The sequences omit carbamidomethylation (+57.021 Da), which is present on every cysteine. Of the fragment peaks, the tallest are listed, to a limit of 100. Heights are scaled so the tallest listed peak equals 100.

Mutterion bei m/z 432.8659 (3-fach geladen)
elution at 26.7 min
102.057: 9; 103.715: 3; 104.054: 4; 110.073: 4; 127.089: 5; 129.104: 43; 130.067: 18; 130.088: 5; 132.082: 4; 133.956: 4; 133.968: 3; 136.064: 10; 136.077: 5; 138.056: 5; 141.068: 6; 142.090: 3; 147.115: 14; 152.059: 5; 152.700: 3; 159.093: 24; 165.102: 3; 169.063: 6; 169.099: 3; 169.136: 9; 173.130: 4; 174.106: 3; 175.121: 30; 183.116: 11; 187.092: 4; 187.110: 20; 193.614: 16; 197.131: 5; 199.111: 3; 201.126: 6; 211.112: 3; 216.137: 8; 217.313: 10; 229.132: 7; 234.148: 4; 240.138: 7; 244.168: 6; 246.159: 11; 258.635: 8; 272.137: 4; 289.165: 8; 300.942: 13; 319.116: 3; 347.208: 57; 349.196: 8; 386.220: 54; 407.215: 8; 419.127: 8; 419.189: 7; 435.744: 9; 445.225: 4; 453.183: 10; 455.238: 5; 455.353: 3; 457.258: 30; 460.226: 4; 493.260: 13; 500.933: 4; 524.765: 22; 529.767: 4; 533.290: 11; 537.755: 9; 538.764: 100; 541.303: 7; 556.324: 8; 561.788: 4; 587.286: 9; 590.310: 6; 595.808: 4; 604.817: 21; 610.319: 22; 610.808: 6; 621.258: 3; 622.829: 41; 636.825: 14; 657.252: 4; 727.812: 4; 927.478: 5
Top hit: SKM[+15.9949]DDNGWTAR (confident, 99%)
Modifications: oxidation on M3 | Elemental formula: C52H81N17O20S | Mass error: +15.0 ppm | Explained intensity: 19% | Bonds covered: 6 of 10 | Neutral mass: 1295.576 Da | Order not shown by the fragments: S1-K2, M3-N6
Annotated peaks:
175.121	y1
246.159	y2
347.208	y3
174.106	y3²⁺
533.290	y4
590.310	y5
216.137	b2
229.132	y2-NH3
165.102	y3-H2O²⁺
258.635	y4-NH3²⁺
199.111	b2-NH3
104.054	imm M
159.093	imm W

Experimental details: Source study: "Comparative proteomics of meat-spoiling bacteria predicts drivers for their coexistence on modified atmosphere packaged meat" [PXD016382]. Sample conditions: material: bacterial cells; medium: meat simulation medium; time: exponential growth phase. Protease for the digest: trypsin. Spectra were recorded on Q Exactive HF-X using HCD fragmentation.